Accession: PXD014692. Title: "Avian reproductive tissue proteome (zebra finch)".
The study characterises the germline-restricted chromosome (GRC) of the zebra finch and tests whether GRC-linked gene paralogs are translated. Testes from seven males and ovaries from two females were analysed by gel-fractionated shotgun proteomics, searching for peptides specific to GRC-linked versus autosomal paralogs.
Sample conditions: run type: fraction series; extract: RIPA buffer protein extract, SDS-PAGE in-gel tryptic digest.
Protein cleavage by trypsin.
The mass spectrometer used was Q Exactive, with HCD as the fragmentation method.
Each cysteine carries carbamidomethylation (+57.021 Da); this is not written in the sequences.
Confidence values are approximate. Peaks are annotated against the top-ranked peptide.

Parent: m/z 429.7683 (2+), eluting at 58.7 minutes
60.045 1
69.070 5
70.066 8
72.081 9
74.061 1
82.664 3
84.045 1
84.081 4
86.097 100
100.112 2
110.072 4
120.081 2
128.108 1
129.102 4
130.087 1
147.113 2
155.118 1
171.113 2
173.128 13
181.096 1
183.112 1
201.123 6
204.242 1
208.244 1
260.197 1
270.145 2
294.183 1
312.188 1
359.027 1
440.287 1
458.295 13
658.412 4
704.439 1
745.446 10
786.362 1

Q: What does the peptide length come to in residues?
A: 8 residues long.

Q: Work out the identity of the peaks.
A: 86.097 (immonium L/I) | 458.295 (y4) | 173.128 (a2) | 745.446 (y7) | 70.066 (immonium P) | 201.123 (b2) | 129.102 (y1-H2O) | 84.081 (immonium K-NH3) | 658.412 (y6) | 270.145 (b3-H2O) | 147.113 (y1) | 260.197 (y2) | 440.287 (y4-H2O) | 130.087 (y1-NH3) | 60.045 (immonium S) | 183.112 (b2-H2O) | 74.061 (immonium T)

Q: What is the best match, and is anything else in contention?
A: ISSIPTIK (0.98)